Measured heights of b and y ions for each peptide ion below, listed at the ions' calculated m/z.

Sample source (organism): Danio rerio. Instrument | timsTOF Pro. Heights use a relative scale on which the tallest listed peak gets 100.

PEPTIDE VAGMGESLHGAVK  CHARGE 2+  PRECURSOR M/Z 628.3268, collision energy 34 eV
228.134 (26) [b3]
246.181 (10) [y2]
317.218 (9) [y3]
359.175 (17) [b4]
374.240 (42) [y4]
416.196 (5) [b5]
511.299 (74) [y5]
545.239 (12) [b6]
624.383 (33) [y6]
711.415 (100) [y7]
745.355 (12) [b8]
840.457 (32) [y8]
882.414 (18) [b9]
897.479 (41) [y9]
939.435 (28) [b10]
1010.472 (29) [b11]
1028.519 (12) [y10]
1085.541 (22) [y11]
1109.541 (45) [b12]
1156.578 (16) [y12]

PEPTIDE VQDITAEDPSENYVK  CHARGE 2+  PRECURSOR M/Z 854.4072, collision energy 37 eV
228.134 (30) [b2]
246.181 (44) [y2]
343.161 (100) [b3]
409.245 (29) [y3]
456.245 (41) [b4]
523.287 (19) [y4]
557.293 (22) [b5]
628.330 (39) [b6]
652.330 (7) [y5]
739.362 (23) [y6]
757.373 (41) [b7]
836.415 (50) [y7]
872.400 (18) [b8]
951.442 (26) [y8]
969.452 (32) [b9]
1080.484 (24) [y9]
1151.521 (33) [y10]
1252.569 (19) [y11]
1365.653 (7) [y12]
1480.680 (17) [y13]

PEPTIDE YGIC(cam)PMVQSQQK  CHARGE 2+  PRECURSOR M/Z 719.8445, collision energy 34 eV
221.092 (3) [b2]
275.171 (15) [y2]
334.176 (22) [b3]
403.230 (15) [y3]
490.262 (32) [y4]
494.207 (57) [b4]
591.260 (19) [b5]
618.321 (48) [y5]
717.389 (20) [y6]
722.300 (16) [b6]
821.368 (7) [b7]
848.429 (11) [y7]
945.482 (100) [y8]
949.427 (3) [b8]
1105.513 (24) [y9]
1218.597 (3) [y10]
1275.618 (9) [y11]

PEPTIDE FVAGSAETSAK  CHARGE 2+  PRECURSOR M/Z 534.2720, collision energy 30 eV
247.144 (37) [b2]
305.182 (93) [y3]
318.181 (25) [b3]
406.230 (46) [y4]
535.272 (46) [y5]
606.309 (67) [y6]
693.341 (55) [y7]
750.363 (100) [y8]
821.400 (22) [y9]
920.468 (36) [y10]

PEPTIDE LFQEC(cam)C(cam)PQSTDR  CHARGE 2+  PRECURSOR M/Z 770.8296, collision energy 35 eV
261.160 (38) [b2]
290.146 (24) [y2]
389.218 (39) [b3]
391.194 (12) [y3]
478.226 (47) [y4]
518.261 (44) [b4]
606.284 (22) [y5]
678.292 (89) [b5]
703.337 (64) [y6]
838.322 (10) [b6]
863.368 (54) [y7]
1023.398 (31) [y8]
1063.434 (8) [b8]
1152.441 (100) [y9]
1280.499 (54) [y10]
1366.540 (25) [b11]

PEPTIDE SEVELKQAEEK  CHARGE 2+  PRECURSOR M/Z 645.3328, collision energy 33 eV
217.082 (95) [b2]
276.155 (71) [y2]
316.150 (58) [b3]
405.198 (59) [y3]
445.193 (70) [b4]
476.235 (96) [y4]
558.277 (58) [b5]
604.294 (67) [y5]
686.372 (14) [b6]
732.389 (35) [y6]
814.430 (100) [b7]
845.473 (64) [y7]
885.468 (52) [b8]
974.515 (25) [y8]
1014.510 (39) [b9]
1073.584 (20) [y9]
1143.553 (11) [b10]

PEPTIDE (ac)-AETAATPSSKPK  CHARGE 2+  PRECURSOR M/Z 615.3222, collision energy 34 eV
243.098 (27) [b2]
244.166 (8) [y2]
344.145 (60) [b3]
372.261 (23) [y3]
415.182 (39) [b4]
459.293 (13) [y4]
486.219 (47) [b5]
546.325 (9) [y5]
587.267 (21) [b6]
643.377 (100) [y6]
744.425 (71) [y7]
815.462 (60) [y8]
886.499 (13) [y9]
987.547 (3) [y10]

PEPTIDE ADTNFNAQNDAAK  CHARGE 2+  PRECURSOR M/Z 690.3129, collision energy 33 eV
288.119 (9) [b3]
402.162 (9) [b4]
404.214 (19) [y4]
518.257 (37) [y5]
549.230 (21) [b5]
646.315 (35) [y6]
663.273 (35) [b6]
717.353 (100) [y7]
734.310 (54) [b7]
831.396 (38) [y8]
978.464 (20) [y9]
1092.507 (8) [y10]
1162.476 (17) [b11]

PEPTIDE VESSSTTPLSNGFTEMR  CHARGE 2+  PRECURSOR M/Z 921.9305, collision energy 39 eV
229.118 (59) [b2]
306.159 (58) [y2]
316.150 (38) [b3]
403.182 (33) [b4]
435.202 (20) [y3]
490.214 (8) [b5]
536.250 (100) [y4]
591.262 (45) [b6]
683.318 (10) [y5]
692.310 (31) [b7]
740.340 (20) [y6]
789.362 (18) [b8]
854.383 (46) [y7]
902.447 (37) [b9]
941.415 (20) [y8]
1151.551 (20) [y10]
1252.599 (29) [y11]

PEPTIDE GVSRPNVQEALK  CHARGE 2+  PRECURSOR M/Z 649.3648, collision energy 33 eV
260.197 (39) [y2]
331.234 (65) [y3]
400.230 (72) [b4]
460.277 (44) [y4]
588.335 (22) [y5]
611.326 (32) [b6]
687.404 (37) [y6]
710.394 (100) [b7]
838.453 (7) [b8]
898.499 (10) [y8]
967.496 (61) [b9]
1038.533 (51) [b10]
1141.632 (28) [y10]
1151.617 (36) [b11]

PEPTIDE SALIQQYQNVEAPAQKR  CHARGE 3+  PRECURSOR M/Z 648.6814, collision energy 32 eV
272.160 (100) [b3]
300.185 (24) [y5(2+)]
303.214 (13) [y2]
385.245 (12) [b4]
400.225 (30) [y7(2+)]
431.272 (19) [y3]
502.310 (12) [y4]
513.303 (17) [b5]
570.810 (21) [y10(2+)]
599.362 (47) [y5]
641.362 (28) [b6]
652.341 (30) [y11(2+)]
670.399 (47) [y6]
716.371 (15) [y12(2+)]
780.400 (52) [y13(2+)]
799.442 (31) [y7]
836.942 (35) [y14(2+)]
893.484 (21) [y15(2+)]
898.510 (5) [y8]
932.484 (23) [b8]
1012.553 (21) [y9]
1140.612 (7) [y10]
1303.675 (30) [y11]

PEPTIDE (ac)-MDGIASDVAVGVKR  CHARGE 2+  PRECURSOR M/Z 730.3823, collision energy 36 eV
289.085 (17) [b2]
303.214 (10) [y2]
346.107 (100) [b3]
402.282 (6) [y3]
459.191 (14) [b4]
459.304 (13) [y4]
530.228 (12) [b5]
558.372 (7) [y5]
617.260 (3) [b6]
629.409 (10) [y6]
728.478 (5) [y7]
732.287 (8) [b7]
831.355 (2) [b8]
843.505 (2) [y8]
902.392 (5) [b9]
930.537 (10) [y9]
1001.574 (11) [y10]
1171.679 (2) [y12]
1286.706 (3) [y13]

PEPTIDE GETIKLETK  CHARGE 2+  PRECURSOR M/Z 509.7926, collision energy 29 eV
248.160 (32) [y2]
288.119 (90) [b3]
377.203 (99) [y3]
401.203 (24) [b4]
490.287 (52) [y4]
529.298 (22) [b5]
618.382 (96) [y5]
642.382 (56) [b6]
731.466 (51) [y6]
771.425 (57) [b7]
832.514 (100) [y7]
872.472 (9) [b8]

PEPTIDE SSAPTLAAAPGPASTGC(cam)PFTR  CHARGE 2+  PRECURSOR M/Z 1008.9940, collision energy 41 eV
444.209 (41) [b5]
520.288 (37) [y4]
557.293 (47) [b6]
628.330 (64) [b7]
680.318 (27) [y5]
699.367 (38) [b8]
737.340 (68) [y6]
770.404 (100) [b9]
838.388 (9) [y7]
867.457 (28) [b10]
925.420 (38) [y8]
996.457 (33) [y9]
1179.600 (9) [b14]
1247.584 (38) [y12]
1318.621 (9) [y13]
1389.658 (24) [y14]
1460.695 (42) [y15]